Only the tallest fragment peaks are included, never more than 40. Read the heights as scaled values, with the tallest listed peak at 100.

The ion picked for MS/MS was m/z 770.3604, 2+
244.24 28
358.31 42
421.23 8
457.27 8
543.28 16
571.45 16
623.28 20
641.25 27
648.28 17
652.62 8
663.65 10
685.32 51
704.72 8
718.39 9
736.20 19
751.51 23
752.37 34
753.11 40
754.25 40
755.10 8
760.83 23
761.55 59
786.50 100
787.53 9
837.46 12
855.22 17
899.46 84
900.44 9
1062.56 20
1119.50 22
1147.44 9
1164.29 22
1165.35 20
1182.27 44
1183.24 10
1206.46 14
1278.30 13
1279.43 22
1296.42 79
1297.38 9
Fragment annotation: 786.50 = y7+ | 899.46 = y8+ | 1296.42 = b12+ | 761.55 = precursor-H2O++ | 685.32 = y6+ | 1182.27 = b11+ | 358.31 = y3+ | 244.24 = y2+ | 641.25 = b6+ | 1279.43 = b12-NH3+ | 1119.50 = y10+ | 623.28 = b6-H2O+ | 1062.56 = y9+ | 736.20 = b7-H2O+ | 855.22 = b8+ | 571.45 = y5+ | 1206.46 = y11+ | 837.46 = b8-H2O+ | 1183.24 = b11+ 13C | 900.44 = y8+ 13C | 1297.38 = b12+ 13C | 787.53 = y7+ 13C | 457.27 = y4+ | 421.23 = b4+ | 704.72 = y13++ | 652.62 = y12-H2O++
Ranked matches: {"MSDSGYLTNNVNPK": 0.99}
Modified residues: none
Molecular formula: C64H102N18O24S
Explained intensity: 72%
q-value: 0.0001
Measured neutral mass: 1538.706 Da

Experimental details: Species listed for the study: Bathymodiolus thermophilus and Bathymodiolus azoricus. Recorded for this sample: material: gill tissue. Proteins were cut into peptides with trypsin. Expect fragment mass errors of up to 0.5 m/z.